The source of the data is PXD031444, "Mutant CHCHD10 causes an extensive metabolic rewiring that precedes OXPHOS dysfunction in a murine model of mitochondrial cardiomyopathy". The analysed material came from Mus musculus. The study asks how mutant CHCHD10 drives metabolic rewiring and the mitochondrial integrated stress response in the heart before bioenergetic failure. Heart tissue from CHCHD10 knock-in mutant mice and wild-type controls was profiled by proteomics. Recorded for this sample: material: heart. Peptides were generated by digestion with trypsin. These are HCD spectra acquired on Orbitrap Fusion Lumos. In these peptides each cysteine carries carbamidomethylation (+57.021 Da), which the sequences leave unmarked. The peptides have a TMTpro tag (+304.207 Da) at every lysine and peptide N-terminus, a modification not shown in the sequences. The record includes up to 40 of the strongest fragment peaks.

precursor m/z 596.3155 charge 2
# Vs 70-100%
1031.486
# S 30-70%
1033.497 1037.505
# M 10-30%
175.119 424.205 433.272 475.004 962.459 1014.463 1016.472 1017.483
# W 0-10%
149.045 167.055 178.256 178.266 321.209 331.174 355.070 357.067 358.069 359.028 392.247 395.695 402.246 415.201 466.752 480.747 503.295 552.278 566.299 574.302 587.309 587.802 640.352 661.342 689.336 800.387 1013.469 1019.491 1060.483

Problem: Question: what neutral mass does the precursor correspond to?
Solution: The neutral mass is 1190.616 Da, from (m/z − 1.00728) × 2.

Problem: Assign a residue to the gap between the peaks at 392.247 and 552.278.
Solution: The interval measures 160.031 and matches cysteine (C) with carbamidomethylation, residue mass 160.031.

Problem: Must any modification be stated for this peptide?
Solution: No modification to report.

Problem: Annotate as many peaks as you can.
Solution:
175.119  y1
402.246  y4
503.295  y5
640.352  y6
800.387  y7
392.247  b1
552.278  b2
689.336  b3
395.695  b4++
424.205  b5++
480.747  b6++
415.201  b5-H2O++
661.342  a3
587.309  parent-H2O++
587.802  parent-NH3++

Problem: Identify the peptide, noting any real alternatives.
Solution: SCHTGLGR
Match confidence: 98%
Lower-ranked matches: none

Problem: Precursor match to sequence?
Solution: Computed m/z 596.3148, giving +1.1 ppm error.

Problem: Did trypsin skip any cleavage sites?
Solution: Count: 0.

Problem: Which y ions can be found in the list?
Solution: y1, y4, y5, y6 and y7.